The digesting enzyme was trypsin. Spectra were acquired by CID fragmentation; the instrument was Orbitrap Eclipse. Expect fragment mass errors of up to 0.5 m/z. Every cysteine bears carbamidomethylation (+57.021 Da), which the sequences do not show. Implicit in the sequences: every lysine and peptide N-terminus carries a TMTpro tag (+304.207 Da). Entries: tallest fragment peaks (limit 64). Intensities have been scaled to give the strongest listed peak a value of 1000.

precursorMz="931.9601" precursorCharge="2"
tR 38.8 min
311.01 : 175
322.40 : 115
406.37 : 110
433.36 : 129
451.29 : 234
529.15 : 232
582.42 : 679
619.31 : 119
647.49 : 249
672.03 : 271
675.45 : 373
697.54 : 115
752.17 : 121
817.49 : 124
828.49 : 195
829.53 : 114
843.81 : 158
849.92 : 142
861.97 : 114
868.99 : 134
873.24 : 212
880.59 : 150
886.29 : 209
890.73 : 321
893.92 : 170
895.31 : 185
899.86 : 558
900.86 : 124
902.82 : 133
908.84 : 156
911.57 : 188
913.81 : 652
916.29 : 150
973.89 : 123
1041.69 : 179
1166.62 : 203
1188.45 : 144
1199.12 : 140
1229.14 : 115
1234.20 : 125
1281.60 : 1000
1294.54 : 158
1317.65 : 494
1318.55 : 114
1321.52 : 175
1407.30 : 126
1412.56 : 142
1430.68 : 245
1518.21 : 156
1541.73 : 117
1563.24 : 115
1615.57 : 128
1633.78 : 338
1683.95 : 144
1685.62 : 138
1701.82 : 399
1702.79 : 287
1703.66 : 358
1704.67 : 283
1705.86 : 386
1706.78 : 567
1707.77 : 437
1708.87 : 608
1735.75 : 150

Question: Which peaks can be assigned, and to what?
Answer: 451.29 (y1); 582.42 (y2); 697.54 (y3); 1188.45 (y7); 1317.65 (y8); 1430.68 (y9); 433.36 (b1); 675.45 (b3); 1166.62 (b7); 1281.60 (b8); 1412.56 (b9); 817.49 (b4-H2O); 647.49 (a3); 1318.55 (y8 iso1)

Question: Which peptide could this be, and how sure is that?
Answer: QIECDSEDMK
P(correct): 0.99

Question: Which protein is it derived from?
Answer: THO complex subunit 1 (THOC1, Q96FV9), residues 601 to 610.